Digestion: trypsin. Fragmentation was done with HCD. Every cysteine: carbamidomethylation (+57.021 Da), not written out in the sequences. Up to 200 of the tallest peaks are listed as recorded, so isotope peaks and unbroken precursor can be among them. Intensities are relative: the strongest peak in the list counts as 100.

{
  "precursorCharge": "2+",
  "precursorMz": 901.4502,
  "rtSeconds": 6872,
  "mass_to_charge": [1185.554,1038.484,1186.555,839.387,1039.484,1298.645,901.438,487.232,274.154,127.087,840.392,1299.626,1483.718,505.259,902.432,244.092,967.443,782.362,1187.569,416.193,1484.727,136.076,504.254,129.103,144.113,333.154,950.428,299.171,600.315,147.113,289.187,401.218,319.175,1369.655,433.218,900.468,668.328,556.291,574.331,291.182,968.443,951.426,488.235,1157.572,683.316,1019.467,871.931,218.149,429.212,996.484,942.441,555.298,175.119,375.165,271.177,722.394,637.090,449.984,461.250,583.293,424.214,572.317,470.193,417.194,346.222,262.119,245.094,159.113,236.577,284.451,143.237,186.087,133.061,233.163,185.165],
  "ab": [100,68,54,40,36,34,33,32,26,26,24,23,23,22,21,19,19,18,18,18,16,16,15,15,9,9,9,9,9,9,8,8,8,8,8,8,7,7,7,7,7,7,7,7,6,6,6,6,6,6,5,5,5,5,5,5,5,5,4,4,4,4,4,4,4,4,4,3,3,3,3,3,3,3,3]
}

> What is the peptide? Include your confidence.
(carb)-KFNALFAQGNYSEAAK (very high, 98%)

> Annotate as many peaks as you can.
{"1185.554": "y11", "1038.484": "y10", "1186.555": "y11 13C", "839.387": "y8", "1039.484": "y10 13C", "1298.645": "y12", "487.232": "b4-NH3", "840.392": "y8 13C", "1483.718": "y14", "505.259": "y5", "967.443": "y9", "782.362": "y7", "1187.569": "y11 13C2", "416.193": "b3-NH3", "1484.727": "y14 13C", "136.076": "imm(Y)", "504.254": "b4", "129.103": "y1-H2O", "144.113": "a1", "333.154": "FNA internal", "950.428": "y9-NH3", "299.171": "NAL internal", "600.315": "b5-NH3", "147.113": "y1", "289.187": "y3", "319.175": "b2", "1369.655": "y13", "433.218": "b3", "668.328": "y6", "291.182": "a2", "968.443": "y9 13C", "951.426": "y9-NH3 13C", "488.235": "b4-NH3 13C", "218.149": "y2", "271.177": "y3-H2O", "417.194": "b3-NH3 13C", "262.119": "FN internal", "186.087": "NA internal"}